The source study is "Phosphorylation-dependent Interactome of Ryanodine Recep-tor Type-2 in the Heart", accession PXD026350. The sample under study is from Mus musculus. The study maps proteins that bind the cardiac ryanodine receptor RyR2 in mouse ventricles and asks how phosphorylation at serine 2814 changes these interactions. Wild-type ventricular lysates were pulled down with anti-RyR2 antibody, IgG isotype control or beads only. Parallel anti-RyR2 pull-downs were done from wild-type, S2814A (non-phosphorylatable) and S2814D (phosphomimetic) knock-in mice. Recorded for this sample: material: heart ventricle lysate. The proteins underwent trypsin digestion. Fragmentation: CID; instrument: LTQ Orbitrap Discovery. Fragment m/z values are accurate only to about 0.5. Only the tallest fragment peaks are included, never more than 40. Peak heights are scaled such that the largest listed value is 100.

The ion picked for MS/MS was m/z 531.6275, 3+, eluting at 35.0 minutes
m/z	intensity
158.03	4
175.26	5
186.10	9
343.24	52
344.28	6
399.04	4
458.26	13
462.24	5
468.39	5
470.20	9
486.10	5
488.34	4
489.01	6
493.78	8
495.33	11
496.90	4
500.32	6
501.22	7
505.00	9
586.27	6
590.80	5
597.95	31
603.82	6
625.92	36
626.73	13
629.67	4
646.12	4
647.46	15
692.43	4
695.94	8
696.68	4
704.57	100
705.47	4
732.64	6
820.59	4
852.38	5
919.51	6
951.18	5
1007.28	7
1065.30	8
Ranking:
1. [Carbamidomethyl]-GANVFKGYLKDPAR: 70%
2. none of these: 30%
Labelled peaks: 175.26 -> y1, 186.10 -> b2, 343.24 -> y3, 458.26 -> y4, 470.20 -> y12+++, 495.33 -> b9-H2O++, 586.27 -> y5, 597.95 -> y10++, 625.92 -> b11++, 647.46 -> y11++, 704.57 -> y12++, 919.51 -> y8